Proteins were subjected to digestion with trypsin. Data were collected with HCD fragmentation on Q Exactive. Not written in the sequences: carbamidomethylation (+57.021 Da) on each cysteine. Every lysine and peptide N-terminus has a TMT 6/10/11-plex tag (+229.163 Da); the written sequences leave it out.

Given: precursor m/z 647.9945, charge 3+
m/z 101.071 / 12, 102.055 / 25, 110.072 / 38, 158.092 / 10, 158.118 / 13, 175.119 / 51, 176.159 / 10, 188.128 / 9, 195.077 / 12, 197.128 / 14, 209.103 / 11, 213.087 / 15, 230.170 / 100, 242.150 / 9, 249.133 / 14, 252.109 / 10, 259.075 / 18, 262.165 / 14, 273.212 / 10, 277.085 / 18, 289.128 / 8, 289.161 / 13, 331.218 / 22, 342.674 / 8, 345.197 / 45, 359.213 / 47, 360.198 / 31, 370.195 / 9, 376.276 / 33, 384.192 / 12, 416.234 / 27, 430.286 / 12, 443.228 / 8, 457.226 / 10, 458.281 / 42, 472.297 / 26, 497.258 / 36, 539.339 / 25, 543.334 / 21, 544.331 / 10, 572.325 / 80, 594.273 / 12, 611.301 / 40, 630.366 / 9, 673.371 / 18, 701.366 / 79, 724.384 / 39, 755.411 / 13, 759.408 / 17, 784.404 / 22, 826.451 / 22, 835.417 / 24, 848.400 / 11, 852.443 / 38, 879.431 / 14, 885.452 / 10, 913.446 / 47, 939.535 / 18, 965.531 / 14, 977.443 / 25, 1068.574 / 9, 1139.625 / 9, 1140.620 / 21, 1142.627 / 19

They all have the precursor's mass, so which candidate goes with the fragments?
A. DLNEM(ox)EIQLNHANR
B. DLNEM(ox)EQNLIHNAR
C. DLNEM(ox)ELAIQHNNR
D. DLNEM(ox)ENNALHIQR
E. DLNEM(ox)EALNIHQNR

It's A: DLNEM(ox)EIQLNHANR. Matching b and y ions: 15 for A, 11 for B, 10 for C, 8 for D and 9 for E.

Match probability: 99%
Peak labels: y1+ 175.119, y2+ 289.161, y3+ 360.198, y4+ 497.258, y4++ 249.133, y5+ 611.301, y6+ 724.384, y7+ 852.443, y8+ 965.531, b1+ 345.197, b2+ 458.281, b3+ 572.325, b4+ 701.366, b5+ 848.400, b6+ 977.443, y1-NH3+ 158.092, y5-NH3+ 594.273, y7-NH3+ 835.417, b5-CH4SO+ 784.404, b6-CH4SO+ 913.446, a2+ 430.286, a3+ 544.331, a4+ 673.371, internal HA 209.103, internal IQ 242.150, internal NH 252.109, internal EM(ox)-H2O 259.075, internal EM(ox) 277.085, imm Q 101.071, imm E 102.055, imm H 110.072, tag ion 230.170